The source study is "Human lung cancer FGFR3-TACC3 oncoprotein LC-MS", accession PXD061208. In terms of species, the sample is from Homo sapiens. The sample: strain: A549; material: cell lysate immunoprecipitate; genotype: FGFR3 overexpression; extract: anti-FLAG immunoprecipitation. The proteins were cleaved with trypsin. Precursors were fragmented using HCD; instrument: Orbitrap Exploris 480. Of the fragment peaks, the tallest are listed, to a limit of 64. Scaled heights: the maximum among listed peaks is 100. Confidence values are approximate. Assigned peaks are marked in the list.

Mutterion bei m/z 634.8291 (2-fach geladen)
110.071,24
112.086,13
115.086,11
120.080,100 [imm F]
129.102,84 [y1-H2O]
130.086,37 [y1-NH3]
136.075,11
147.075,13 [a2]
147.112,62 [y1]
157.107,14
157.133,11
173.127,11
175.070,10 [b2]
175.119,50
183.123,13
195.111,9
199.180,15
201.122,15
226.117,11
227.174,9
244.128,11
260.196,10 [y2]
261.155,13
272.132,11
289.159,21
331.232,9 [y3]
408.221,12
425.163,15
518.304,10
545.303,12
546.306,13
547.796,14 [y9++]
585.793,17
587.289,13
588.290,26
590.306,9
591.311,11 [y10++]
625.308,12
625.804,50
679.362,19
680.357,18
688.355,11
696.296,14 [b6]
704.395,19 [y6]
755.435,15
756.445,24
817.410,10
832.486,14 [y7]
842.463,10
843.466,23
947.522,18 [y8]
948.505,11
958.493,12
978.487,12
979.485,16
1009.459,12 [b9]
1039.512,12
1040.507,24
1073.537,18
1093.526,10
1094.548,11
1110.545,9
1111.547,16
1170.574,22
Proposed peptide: SSFDKMIEAIK
Certainty: firm, 99%
Formula: C56H93N13O18S | Precursor mass error: -3.6 ppm | Explained intensity: 36% | Taxon: Homo sapiens | Precursor neutral mass: 1267.644 Da | Order taken from the database: I7-E8